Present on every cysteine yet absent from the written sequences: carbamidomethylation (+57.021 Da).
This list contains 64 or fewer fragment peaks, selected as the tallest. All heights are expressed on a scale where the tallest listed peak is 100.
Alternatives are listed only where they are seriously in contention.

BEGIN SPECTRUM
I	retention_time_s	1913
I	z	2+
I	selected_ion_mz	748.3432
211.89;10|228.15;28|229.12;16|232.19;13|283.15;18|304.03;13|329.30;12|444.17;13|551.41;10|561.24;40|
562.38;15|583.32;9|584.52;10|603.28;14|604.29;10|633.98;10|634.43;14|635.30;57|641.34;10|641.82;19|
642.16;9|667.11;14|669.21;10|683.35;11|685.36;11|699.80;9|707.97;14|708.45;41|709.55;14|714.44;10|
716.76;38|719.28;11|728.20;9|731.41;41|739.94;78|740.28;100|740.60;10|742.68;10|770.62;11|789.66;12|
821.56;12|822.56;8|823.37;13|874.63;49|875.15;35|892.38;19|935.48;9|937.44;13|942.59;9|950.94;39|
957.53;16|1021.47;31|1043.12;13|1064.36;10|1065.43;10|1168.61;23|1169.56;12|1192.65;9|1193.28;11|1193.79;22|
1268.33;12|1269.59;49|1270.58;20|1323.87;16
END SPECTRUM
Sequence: VQTM(ox)QALM(ox)QEER - confident
Chemical formula: C59H102N18O23S2
Calculated monoisotopic mass: 1494.6807 Da
Mass error: -5.9 ppm
Intensity explained: 26%
Cleavages seen: 7 of 11
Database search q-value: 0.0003
Source protein: PH domain-containing protein (AB1Y20_021745, A0AB34JLH7)
Organism: Prymnesium parvum
Precursor neutral mass: 1494.672 Da
Stretches of unproven order: V1-Q2, M4-Q5, Q9-E10, E11-R12
Peak identities: {"y2": 304.03, "y4": 561.24, "y5": 708.45, "y6": 821.56, "y7": 892.38, "y9++": 584.52, "y10": 1268.33, "b2": 228.15, "b3": 329.30, "b8": 935.48, "b10": 1192.65, "prec-NH3++": 740.28, "y4 iso1": 562.38, "y5 iso1": 709.55}

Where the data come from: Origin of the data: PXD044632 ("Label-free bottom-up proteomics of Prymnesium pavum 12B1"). Organism: Prymnesium parvum. Sample details: strain: 12B1; material: lyophilized cell pellet; extract: tryptic peptides (urea/SDS lysate). Cleavage enzyme: trypsin. MS/MS on Orbitrap Fusion, fragmentation by CID. Low-resolution MS/MS; allow 0.5 m/z on fragment masses.